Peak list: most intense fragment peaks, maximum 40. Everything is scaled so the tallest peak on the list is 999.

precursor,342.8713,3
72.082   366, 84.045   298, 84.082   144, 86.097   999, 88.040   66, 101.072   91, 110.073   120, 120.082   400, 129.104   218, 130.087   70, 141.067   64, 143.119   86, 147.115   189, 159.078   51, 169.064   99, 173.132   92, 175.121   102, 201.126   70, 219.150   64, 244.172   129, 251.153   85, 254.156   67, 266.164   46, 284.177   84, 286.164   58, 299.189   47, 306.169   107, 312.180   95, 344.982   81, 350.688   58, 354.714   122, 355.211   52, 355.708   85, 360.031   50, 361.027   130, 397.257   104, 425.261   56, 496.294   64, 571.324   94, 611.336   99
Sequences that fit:
* KSLSWLHR (confidence 50%)
Precursor neutral mass: 1025.592 Da
Annotated peaks: 86.10 immonium L/I | 110.07 immonium H | 306.17 y4(2+) | 175.12 y1 | 611.34 y4 | 312.18 y2 | 425.26 y3

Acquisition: Source organism: Homo sapiens. The proteins had been digested by trypsin. Tandem mass spectra were obtained on Q Exactive by means of HCD fragmentation.